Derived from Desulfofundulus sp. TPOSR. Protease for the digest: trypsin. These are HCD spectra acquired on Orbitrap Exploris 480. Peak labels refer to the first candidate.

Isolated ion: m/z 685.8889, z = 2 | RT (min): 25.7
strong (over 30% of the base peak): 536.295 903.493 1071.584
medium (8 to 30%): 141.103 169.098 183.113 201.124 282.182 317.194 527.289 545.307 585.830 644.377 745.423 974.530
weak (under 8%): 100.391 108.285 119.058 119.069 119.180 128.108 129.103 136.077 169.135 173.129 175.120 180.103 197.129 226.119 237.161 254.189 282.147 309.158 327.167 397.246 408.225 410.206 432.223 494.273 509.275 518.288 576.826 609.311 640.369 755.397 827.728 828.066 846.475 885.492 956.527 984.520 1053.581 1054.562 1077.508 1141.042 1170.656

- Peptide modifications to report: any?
  None.

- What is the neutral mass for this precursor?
  1369.763 Da, the result of (m/z minus 1.00728) times 2.

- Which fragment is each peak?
    1071.584 y11
  536.295 y11^2
  903.493 y9
  974.530 y10
  183.113 b2-H2O
  527.289 int. PAGTTV
  282.182 b3-H2O
  745.423 y7
  585.830 y12^2
  169.098 int. PA
  201.124 b2
  317.194 y3
  545.307 y5
  141.103 int. PA-CO
  644.377 y6
  846.475 y8
  173.129 a2
  1170.656 y12
  1053.581 y11-H2O
  226.119 int. PAG
  327.167 int. PAGT
  432.223 y4
  175.120 y1
  169.135 int. VP-CO
  956.527 y10-H2O
  197.129 int. VP
  576.826 y12-H2O^2
  397.246 b4

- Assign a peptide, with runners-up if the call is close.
  VTVPAGTTVLDAAR
Probability: 99%

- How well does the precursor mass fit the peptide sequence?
  The error is +4.9 ppm relative to the theoretical m/z of 685.8855.

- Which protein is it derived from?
  Formate dehydrogenase (NADP) alpha subunit (SAMN02745219_03252, A0A1M6LVP3, Desulfofundulus thermosubterraneus), residues 13 to 26; the same sequence is also encoded elsewhere (other genes: 1).

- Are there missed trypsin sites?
  The peptide contains none.

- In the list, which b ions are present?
  b2 and b4.